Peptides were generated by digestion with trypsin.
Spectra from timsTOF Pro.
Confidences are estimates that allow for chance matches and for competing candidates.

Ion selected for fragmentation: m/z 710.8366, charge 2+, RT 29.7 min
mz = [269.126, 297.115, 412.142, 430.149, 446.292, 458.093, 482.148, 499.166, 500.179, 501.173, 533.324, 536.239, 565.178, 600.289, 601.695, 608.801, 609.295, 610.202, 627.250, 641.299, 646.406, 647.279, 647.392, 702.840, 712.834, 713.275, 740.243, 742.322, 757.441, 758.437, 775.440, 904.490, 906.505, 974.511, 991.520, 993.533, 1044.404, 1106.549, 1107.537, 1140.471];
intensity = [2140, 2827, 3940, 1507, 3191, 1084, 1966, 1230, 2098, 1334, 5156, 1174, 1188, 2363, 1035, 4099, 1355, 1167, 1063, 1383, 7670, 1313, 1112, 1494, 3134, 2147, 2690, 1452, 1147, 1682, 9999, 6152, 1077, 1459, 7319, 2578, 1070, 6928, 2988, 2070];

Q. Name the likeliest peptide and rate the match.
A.
1. EGQDSEELSSLVK, 0.99

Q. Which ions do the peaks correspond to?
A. 446.292 is y4, 533.324 is y5, 646.406 is y6, 904.490 is y8, 991.520 is y9, 1106.549 is y10, 430.149 is b4, 757.441 is y7-H2O, 608.801 is y11-H2O++, 609.295 is y11-NH3++, 297.115 is b3-H2O, 412.142 is b4-H2O, 1044.404 is b10-H2O

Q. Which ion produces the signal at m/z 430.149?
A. m/z 430.149 is labelled b4, which refers to the first 4 residues (EGQD), charge 1+.

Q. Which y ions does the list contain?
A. y4, y5, y6, y8, y9 and y10.

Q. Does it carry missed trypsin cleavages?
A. No, none.

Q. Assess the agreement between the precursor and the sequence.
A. Calculation gives m/z 710.8437, hence an error of -10.0 ppm.